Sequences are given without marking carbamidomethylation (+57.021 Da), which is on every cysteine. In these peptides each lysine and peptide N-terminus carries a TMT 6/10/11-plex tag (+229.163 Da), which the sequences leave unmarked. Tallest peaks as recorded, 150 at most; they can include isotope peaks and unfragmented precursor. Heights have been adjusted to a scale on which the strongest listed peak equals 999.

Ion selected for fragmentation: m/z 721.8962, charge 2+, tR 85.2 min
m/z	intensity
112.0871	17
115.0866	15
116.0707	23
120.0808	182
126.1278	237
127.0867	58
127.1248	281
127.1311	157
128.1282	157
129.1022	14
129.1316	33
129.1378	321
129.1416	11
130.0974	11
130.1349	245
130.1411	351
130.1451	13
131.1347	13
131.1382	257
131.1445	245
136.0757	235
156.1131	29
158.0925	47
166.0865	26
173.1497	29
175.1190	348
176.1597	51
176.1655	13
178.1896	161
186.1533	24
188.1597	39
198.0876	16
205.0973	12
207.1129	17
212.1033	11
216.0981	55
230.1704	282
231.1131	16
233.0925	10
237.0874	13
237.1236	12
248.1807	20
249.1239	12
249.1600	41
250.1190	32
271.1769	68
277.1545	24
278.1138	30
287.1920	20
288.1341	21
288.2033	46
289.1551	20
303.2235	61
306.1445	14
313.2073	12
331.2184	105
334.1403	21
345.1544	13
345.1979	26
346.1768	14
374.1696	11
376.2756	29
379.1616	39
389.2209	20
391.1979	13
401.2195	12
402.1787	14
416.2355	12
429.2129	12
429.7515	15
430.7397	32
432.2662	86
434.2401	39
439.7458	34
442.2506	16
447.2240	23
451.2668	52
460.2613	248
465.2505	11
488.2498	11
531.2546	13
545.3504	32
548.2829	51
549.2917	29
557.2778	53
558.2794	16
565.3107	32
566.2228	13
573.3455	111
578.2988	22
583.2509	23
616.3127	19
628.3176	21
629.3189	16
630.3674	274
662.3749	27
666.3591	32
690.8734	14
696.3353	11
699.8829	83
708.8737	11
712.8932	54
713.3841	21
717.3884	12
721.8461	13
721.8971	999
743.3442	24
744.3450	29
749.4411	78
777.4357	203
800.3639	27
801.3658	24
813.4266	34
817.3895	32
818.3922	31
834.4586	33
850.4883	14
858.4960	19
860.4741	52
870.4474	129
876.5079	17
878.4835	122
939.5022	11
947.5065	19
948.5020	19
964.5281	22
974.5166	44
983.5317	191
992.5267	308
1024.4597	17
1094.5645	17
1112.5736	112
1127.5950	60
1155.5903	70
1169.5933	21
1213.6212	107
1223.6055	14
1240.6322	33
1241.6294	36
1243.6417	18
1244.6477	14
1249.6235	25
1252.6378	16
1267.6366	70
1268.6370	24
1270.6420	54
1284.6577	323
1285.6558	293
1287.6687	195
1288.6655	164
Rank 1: TELGFTNYIR - 99%
Modifications: only the fixed ones
Elemental formula: C63[13C]4H104N15[15N]O19
Calculated monoisotopic mass: 1441.7768 Da
Matched intensity: 71%
Cleavages seen: 9 of 9
From protein: Protein disulfide-isomerase A5 (PDIA5, Q14554)
Protein's organism: Homo sapiens
Stretches of unproven order: none
Annotated peaks: precursor++ 721.8971 | reporter ion 130.1411 | y1+ 175.1190 | reporter ion 129.1378 | b7+ 992.5267 | cleaved tag 230.1704 | reporter ion 127.1248 | b4+ 630.3674 | reporter ion 131.1382 | b2+ 460.2613 | reporter ion 130.1349 | reporter ion 131.1445 | reporter ion 126.1278 | imm Y 136.0757 | b5+ 777.4357 | y8+ 983.5317 | imm F 120.0808 | reporter ion 127.1311 | reporter ion 128.1282 | y7+ 870.4474 | b6+ 878.4835 | y9+ 1112.5736 | b3+ 573.3455 | b1+ 331.2184 | a2+ 432.2662 | a5+ 749.4411 | b8+ 1155.5903 | y2-NH3+ 271.1769 | a1+ 303.2235 | a8+ 1127.5950 | internal TN 216.0981 | precursor-H2O++ 712.8932 | y3+ 451.2668 | b6-H2O+ 860.4741 | y4-NH3+ 548.2829 | y1-NH3+ 158.0925 | y2+ 288.2033 | b7-H2O+ 974.5166 | internal YI-CO 249.1600 | y3-NH3+ 434.2401 | internal TNY 379.1616 | y6+ 813.4266 | reporter ion 129.1316 | a3+ 545.3504 | internal NY-CO 250.1190 | y5+ 666.3591 | y4+ 565.3107 | internal NY 278.1138 | internal YI 277.1545 | internal ELGF 447.2240 | a7+ 964.5281 | precursor-NH3++ 713.3841 | internal GFT-H2O 288.1341 | imm R-NH3 112.0871 | y9-H2O+ 1094.5645 | internal TN-H2O 198.0876 | internal FT-H2O 231.1131 | b2-H2O+ 442.2506 | a6+ 850.4883 | internal GFT 306.1445 | reporter ion 131.1347 | reporter ion 130.1451 | internal NYI 391.1979 | internal GF 205.0973 | internal FT 249.1239 | reporter ion 129.1416

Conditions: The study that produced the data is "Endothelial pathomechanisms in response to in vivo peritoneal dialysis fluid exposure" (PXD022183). The origin of the sample is Homo sapiens. Cleaved with trypsin. Acquisition: HCD on Q Exactive.